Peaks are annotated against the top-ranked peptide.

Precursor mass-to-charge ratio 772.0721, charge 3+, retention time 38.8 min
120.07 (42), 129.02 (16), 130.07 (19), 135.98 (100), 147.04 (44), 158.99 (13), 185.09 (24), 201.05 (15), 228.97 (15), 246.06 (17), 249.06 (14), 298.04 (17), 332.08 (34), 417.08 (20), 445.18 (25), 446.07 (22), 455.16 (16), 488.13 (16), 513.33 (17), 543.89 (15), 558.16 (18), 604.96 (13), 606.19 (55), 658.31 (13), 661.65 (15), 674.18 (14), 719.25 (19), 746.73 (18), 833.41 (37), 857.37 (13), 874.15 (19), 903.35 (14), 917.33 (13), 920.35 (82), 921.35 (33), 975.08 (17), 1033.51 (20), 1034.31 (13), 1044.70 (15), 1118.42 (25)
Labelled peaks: y1+ +K at 147.04 | y2+ +V at 246.06 | y5+ +TQM at 606.19 | y6+ +L at 719.25 | y7+ +N at 833.41 | y8+ +S at 920.35 | y9+ +I at 1033.51 | b2+ +LA at 185.09 | b3+ +F at 332.08 | b4+ +L at 445.18 | b5+ +L at 558.16 | b10+ at 1118.42 | y1-H2O+ at 129.02 | y1-NH3+ at 130.07 | y2-NH3+ at 228.97 | y4-NH3+ at 488.13 | y8-NH3+ at 903.35 | b8-NH3+ at 857.37 | y7++ or a4+ at 417.08 | F immonium at 120.07 | Y immonium at 135.98 | y8+ isotope at 921.35 | y9+ isotope at 1034.31
Top hit: LAFLLSQTDEYISNLTQMVK, near certain, 99%
Formula: C104H168N24O33S
Calculated monoisotopic mass: 2313.1926 Da
Intensity explained: 73%
Bonds covered: 12 of 19
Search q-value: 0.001
From protein: ATP-dependent helicase brm (brm, P25439)
Protein positions: 591-610
Taxon: Drosophila melanogaster
Observed mass: 2313.194 Da
Stretches of unproven order: L1-A2, S6-E10, T16-M18

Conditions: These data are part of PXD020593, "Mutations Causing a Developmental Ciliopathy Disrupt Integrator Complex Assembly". Organisms in this study: Drosophila melanogaster and Homo sapiens. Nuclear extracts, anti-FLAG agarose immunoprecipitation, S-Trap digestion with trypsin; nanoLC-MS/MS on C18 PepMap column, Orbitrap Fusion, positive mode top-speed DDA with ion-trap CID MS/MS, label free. Sample details: strain: S2. Protein cleavage by trypsin. Instrument | Orbitrap Fusion. Fragment masses are of low resolution, good to about 0.5 m/z.